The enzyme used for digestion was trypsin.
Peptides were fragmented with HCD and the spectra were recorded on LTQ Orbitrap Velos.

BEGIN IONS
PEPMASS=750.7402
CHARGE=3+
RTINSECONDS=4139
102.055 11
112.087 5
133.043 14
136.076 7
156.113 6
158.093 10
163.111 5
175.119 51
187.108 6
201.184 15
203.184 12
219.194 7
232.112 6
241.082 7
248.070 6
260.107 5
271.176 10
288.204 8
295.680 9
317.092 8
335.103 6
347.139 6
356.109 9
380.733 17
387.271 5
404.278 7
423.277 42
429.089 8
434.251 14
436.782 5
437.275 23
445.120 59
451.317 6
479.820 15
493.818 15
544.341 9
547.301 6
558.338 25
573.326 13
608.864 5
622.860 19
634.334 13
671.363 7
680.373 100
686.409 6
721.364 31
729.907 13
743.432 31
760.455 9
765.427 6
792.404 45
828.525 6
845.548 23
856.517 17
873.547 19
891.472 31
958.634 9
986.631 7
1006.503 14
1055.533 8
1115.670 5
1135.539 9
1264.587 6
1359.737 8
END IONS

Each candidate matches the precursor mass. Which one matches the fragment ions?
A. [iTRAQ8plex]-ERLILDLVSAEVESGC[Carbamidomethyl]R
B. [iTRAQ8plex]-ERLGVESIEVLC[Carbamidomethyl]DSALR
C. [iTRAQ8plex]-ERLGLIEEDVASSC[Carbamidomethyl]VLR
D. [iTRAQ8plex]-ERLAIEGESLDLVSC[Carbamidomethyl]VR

Candidate C, [iTRAQ8plex]-ERLGLIEEDVASSC[Carbamidomethyl]VLR.

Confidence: 99%
Annotation: 102.055 = imm. E, 112.087 = imm. R-NH3, 133.043 = imm. C(cam), 158.093 = y1-NH3+, 175.119 = y1+, 232.112 = int. C[Carbamidomethyl]V-CO, 248.070 = int. SC[Carbamidomethyl], 260.107 = int. C[Carbamidomethyl]V, 271.176 = y2-NH3+, 288.204 = y2+, 295.680 = b2++, 317.092 = int. SSC[Carbamidomethyl]-H2O, 335.103 = int. SSC[Carbamidomethyl], 347.139 = int. SC[Carbamidomethyl]V, 380.733 = b4++, 387.271 = y3+, 434.251 = b1+, 437.275 = b5++, 493.818 = b6++, 547.301 = y4+, 558.338 = b7++, 573.326 = b2-NH3+, 622.860 = b8++, 634.334 = y5+, 671.363 = b9-H2O++, 680.373 = b9++, 686.409 = b3-NH3+, 721.364 = y6+, 729.907 = b10++, 743.432 = b4-NH3+, 760.455 = b4+, 765.427 = b11++, 792.404 = y7+, 845.548 = a5+, 856.517 = b5-NH3+, 873.547 = b5+, 891.472 = y8+, 958.634 = a6+, 986.631 = b6+, 1006.503 = y9+, 1115.670 = b7+, 1135.539 = y10+, 1264.587 = y11+, 1359.737 = b9+